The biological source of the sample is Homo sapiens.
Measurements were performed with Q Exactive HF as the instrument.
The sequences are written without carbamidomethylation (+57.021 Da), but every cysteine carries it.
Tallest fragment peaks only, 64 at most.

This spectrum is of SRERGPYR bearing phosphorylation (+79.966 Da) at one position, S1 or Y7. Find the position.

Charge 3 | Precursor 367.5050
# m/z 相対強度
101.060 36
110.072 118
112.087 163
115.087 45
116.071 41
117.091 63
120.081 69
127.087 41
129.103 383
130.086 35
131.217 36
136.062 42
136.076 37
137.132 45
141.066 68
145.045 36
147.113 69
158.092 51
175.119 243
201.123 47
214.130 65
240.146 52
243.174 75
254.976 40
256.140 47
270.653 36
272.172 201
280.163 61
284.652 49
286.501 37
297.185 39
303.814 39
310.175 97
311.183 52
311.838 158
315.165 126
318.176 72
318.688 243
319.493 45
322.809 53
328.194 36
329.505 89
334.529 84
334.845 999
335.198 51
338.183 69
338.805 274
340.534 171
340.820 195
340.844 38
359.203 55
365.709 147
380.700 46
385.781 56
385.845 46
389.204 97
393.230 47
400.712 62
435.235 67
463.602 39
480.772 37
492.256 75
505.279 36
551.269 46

The site is S1, and the peptide is written S(+79.97)RERGPYR. With the modification on S1 there is a fit to y2 at 338.183, y6²⁺ at 389.204 and y4 at 492.256; with it on Y7 there is not.

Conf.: almost certain
Assignments:
- immonium R-NH3, 112.09
- immonium Y, 136.08
- y1-NH3, 158.09
- y1, 175.12
- b4-H3PO4²⁺, 256.14
- b5-H3PO4²⁺, 284.65
- internal RGP, 311.18
- y7³⁺, 311.84
- parent-H3PO4³⁺, 334.85
- y2, 338.18
- y6²⁺, 389.20
- y3, 435.24
- y4, 492.26